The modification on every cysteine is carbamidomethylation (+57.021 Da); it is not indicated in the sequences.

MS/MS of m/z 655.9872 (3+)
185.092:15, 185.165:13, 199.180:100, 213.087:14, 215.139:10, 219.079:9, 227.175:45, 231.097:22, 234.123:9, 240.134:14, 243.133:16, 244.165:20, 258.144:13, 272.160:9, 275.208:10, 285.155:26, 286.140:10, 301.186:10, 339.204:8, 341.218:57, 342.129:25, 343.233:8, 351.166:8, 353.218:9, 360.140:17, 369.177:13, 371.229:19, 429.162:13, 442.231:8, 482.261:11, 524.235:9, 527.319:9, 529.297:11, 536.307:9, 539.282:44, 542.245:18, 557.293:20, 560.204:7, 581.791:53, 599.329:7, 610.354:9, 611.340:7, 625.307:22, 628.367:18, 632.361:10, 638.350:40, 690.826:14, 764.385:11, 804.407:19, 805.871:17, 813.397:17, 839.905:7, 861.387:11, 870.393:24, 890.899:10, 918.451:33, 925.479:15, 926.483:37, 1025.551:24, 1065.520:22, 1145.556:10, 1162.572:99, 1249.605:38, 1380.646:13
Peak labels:
y2 275.208
y5 632.361
y7 804.407
y8 918.451
y9 1065.520
y10 1162.572
y10²⁺ 581.791
y11 1249.605
y11²⁺ 625.307
y12 1380.646
y12²⁺ 690.826
y14²⁺ 805.871
y15²⁺ 870.393
b2 227.175
y10-NH3 1145.556
y15-H2O²⁺ 861.387
a2 199.180
int(SP) 185.092
int(ET-H2O) 213.087
int(LE-CO) 215.139
int(MS) 219.079
int(ET) 231.097
int(LE) 243.133
int(ETE-H2O) 342.129
int(ETE) 360.140
Assignment: LLETEMSPFNGDEEVKK
Confidence: almost certain, 99%
Modified residues: none
Molecular formula: C85H136N20O31S
Error: -0.2 ppm
Matched intensity: 53%
Bond coverage: 10 of 16
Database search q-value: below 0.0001
From protein: Putative chaperone protein (CTHT_0052530, G0SDP7)

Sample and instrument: Organism: Thermochaetoides thermophila. Recorded for this sample: material: purified mitochondrial complex I. Protease used: trypsin. Mass spectrometer: Orbitrap Fusion Lumos. Fragmentation method: HCD.